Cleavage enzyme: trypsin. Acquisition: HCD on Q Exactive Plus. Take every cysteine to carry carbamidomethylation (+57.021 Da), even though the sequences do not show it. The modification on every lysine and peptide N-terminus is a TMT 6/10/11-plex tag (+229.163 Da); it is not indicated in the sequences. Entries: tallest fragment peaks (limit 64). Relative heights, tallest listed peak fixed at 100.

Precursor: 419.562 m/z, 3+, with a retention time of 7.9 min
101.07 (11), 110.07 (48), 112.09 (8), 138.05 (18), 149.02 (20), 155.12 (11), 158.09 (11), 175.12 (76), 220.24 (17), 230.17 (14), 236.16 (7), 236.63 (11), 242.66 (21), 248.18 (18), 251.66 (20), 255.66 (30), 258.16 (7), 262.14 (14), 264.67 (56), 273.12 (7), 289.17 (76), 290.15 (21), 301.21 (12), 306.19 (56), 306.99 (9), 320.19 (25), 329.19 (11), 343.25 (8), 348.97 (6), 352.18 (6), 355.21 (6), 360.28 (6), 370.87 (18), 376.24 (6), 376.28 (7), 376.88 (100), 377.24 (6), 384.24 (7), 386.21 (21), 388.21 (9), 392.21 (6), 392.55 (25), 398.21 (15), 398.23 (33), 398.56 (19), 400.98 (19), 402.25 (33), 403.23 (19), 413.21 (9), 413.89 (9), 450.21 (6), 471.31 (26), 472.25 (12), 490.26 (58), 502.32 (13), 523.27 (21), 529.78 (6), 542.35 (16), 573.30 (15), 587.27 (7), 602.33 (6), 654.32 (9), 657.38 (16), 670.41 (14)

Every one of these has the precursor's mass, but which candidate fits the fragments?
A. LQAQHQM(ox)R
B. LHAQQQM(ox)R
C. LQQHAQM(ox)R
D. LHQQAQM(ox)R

Option A: LQAQHQM(ox)R.

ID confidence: confident
Peak assignments:
mz,ion
175.12,y1+
110.07,Imm-H
471.31,b2+
523.27,y4-CH4SO+
386.21,y3-CH4SO+
542.35,b3+
670.41,b4+
230.17,intact tag
101.07,Imm-Q
158.09,y1-NH3+
413.89,parent-NH3+++
112.09,Imm-R-NH3
343.25,b1+
587.27,y4+
258.16,y2-CH4SO+
450.21,y3+